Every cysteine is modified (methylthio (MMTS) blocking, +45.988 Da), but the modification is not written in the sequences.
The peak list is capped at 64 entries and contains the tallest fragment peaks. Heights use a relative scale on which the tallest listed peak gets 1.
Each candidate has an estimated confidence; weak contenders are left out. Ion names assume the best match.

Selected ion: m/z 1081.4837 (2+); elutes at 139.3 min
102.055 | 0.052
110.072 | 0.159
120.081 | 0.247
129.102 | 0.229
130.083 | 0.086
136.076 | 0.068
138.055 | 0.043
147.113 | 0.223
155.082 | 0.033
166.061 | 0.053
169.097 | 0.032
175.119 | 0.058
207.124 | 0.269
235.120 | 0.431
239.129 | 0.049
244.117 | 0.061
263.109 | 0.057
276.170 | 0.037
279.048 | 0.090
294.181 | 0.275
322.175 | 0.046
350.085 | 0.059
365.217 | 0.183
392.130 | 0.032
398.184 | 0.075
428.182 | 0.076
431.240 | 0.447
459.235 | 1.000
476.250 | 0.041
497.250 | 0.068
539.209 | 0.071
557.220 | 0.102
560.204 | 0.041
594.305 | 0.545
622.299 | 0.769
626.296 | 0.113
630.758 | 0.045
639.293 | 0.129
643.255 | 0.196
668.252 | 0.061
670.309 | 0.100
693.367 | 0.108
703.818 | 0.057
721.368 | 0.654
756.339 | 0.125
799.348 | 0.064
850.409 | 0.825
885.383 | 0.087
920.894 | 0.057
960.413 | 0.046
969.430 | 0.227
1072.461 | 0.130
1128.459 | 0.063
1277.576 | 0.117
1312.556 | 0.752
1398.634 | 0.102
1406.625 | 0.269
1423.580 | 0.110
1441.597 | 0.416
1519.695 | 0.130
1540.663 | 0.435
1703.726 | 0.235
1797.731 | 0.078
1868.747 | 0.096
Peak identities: 147.113 -> y1, 294.181 -> y2, 365.217 -> y3, 643.255 -> y5, 756.339 -> y6, 885.383 -> y7, 1128.459 -> y9, 1312.556 -> y11, 1441.597 -> y12, 1540.663 -> y13, 1703.726 -> y14, 920.894 -> y15(2+), 969.430 -> y16(2+), 322.175 -> b3, 459.235 -> b4, 622.299 -> b5, 721.368 -> b6, 850.409 -> b7, 1277.576 -> b11, 639.293 -> b11(2+), 1406.625 -> b12, 703.818 -> b12(2+), 1519.695 -> b13, 1797.731 -> b15, 129.102 -> y1-H2O, 276.170 -> y2-H2O, 476.250 -> y4-H2O, 1423.580 -> y12-H2O, 960.413 -> y16-H2O(2+), 431.240 -> a4, 594.305 -> a5, 693.367 -> a6, 1072.461 -> precursor-H2O(2+), 207.124 -> int. PH-CO, 235.120 -> int. PH, 279.048 -> int. CE, 350.085 -> int. CEA, 392.130 -> int. ELC, 398.184 -> int. PHY, 497.250 -> int. PHYV, 557.220 -> int. PSNEE, 626.296 -> int. PHYVE, 102.055 -> E immonium, 110.072 -> H immonium, 120.081 -> F immonium, 136.076 -> Y immonium
Candidate sequences:
1. [Gln->pyro-Glu]-QLPHYVEPSNEELCEAFK (prob. 99%)
Theoretical neutral mass: 2160.9496 Da; Precursor mass error: +1.5 ppm; Explained intensity: 91%

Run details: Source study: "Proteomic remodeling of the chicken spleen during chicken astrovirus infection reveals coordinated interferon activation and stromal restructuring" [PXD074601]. Species: Gallus gallus. The study asks how chicken astrovirus infection, linked to white chick syndrome, changes the spleen proteome. Twenty-one-day-old specific-pathogen-free White Leghorn chickens were orally infected with the virus or given PBS, and spleens taken 4 days later were compared by label-free quantitative proteomics and integrated with earlier RNA-seq data. The sample: strain: specific-pathogen-free White Leghorn; material: spleen; time: 4 days post-infection. Proteolytic enzyme: trypsin. Spectra were acquired on Q Exactive.